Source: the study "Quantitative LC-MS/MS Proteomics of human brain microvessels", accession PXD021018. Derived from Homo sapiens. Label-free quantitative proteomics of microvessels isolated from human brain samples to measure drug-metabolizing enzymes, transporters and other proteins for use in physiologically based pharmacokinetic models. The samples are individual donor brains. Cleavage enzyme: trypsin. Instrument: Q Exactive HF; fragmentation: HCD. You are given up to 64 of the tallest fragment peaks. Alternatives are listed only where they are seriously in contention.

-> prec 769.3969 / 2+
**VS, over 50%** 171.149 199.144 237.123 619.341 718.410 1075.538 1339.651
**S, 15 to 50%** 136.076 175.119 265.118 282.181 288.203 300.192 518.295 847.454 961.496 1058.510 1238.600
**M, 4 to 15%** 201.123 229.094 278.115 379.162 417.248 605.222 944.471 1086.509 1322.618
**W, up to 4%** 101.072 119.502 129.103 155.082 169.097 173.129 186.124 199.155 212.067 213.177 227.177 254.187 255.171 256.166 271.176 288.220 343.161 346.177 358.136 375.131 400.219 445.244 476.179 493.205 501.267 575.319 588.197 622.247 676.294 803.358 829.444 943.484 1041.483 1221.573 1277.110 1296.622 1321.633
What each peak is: 175.119 (y1 +R) | 288.203 (y2 +I) | 417.248 (y3 +E) | 518.295 (y4 +T) | 619.341 (y5 +T) | 718.410 (y6 +V) | 847.454 (y7 +E) | 961.496 (y8 +N) | 1075.538 (y9 +N) | 1238.600 (y10 +Y) | 1339.651 (y11 +T) | 199.144 (b2 +VV) | 300.192 (b3 +T) | 271.176 (y2-17) | 400.219 (y3-17) | 501.267 (y4-17) | 829.444 (y7-18) | 943.484 (y8-18) | 944.471 (y8-17) | 1058.510 (y9-17) | 1221.573 (y10-17) | 1321.633 (y11-18) | 1322.618 (y11-17) | 282.181 (b3-18) | 445.244 (b4-18) | 803.358 (b7-17) | 171.149 (a2) | 173.129 (int VT-28) | 201.123 (int VT) | 229.094 (int NN) | 237.123 (int TY-28) | 265.118 (int TY) | 278.115 (int YN) | 343.161 (int NEV) | 358.136 (int NNE) | 379.162 (int TYN) | 493.205 (int TYNN) | 136.076 (Y immonium)
Potential peptides: {"VVTYNNEVTTEIR": 0.99}
Modified residues: none; Chemical formula: C66H108N18O24; Precursor mass error: +0.6 ppm; Explained intensity: 93%; From protein: Collagen alpha-3(VI) chain (COL6A3, P12111); Taxon: Homo sapiens; Neutral mass: 1536.779 Da; Termini: one end was not made by the enzyme